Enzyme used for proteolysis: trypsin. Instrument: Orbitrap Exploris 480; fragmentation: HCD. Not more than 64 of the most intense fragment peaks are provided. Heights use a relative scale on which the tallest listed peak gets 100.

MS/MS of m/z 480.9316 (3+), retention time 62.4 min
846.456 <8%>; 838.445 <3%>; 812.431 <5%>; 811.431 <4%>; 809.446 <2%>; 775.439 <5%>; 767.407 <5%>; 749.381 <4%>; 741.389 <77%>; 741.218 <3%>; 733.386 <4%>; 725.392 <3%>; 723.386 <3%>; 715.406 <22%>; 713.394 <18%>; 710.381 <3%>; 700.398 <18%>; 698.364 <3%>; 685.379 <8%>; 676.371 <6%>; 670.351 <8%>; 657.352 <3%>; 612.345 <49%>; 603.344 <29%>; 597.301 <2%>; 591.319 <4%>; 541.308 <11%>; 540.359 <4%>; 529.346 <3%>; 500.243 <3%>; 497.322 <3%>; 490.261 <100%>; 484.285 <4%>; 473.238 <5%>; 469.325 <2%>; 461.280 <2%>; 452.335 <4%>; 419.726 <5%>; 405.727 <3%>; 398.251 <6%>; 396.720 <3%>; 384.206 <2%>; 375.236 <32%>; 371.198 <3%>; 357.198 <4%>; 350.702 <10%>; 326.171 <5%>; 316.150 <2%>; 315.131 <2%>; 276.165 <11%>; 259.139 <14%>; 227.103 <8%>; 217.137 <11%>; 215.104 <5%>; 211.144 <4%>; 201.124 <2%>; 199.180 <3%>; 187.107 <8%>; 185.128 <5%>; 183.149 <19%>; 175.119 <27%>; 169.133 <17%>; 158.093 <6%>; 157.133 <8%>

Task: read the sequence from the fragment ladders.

The uncharged mass of the precursor at m/z 480.9316 (3+) is 1439.773 Da.

Reading the y ions from the C-terminus, with water plus a proton (19.018) as the start:
y1 175.119: +156.101 = R
y2 276.165: +101.046 = T
y3 375.236: +99.071 = V
y4 490.261: +115.025 = D
y5 603.344: +113.083 = L/I
y6 700.398: +97.054 = P
Beyond the last y ion, up to the whole peptide (MH+): 740.38 = a stretch of undetermined residues

The b ions, taken from the N-terminus, build up from a proton (1.007):
b(n) 398.251: +397.244 = a stretch of undetermined residues
b(n) 497.322: +99.071 = V
b(n) 612.345: +115.023 = D
b(n) 741.389: +129.044 = E
b(n) 838.445: +97.056 = P

Together the steps give {397.244}VDEPLDVTR, with each open stretch written as its mass. Any L could be I.

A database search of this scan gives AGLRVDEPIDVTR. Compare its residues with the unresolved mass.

AGLR accounts for the 397.244 gap (calc. 397.244).
The peptide's calculated mass is 1439.773 Da.

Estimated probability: 0.99
Annotation:
y1-NH3 158.093
y1 175.119
internal PI-CO 183.149
internal VD-CO 187.107
internal VT 201.124
internal PI 211.144
internal VD 215.104
internal EP 227.103
y2-NH3 259.139
y2 276.165
internal DVT 316.150
internal PID 326.171
y6++ 350.702
b7++ 371.198
y3 375.236
b4 398.251
b8++ 419.726
a5 469.325
y4-NH3 473.238
internal LRVD 484.285
y4 490.261
b5 497.322
internal RVDE 500.243
y10-H2O++ 591.319
y5 603.344
b6 612.345
y12-H2O++ 676.371
y12++ 685.379
y6 700.398
a7 713.394
b7-H2O 723.386
b7 741.389
y7-H2O 811.431
b8 838.445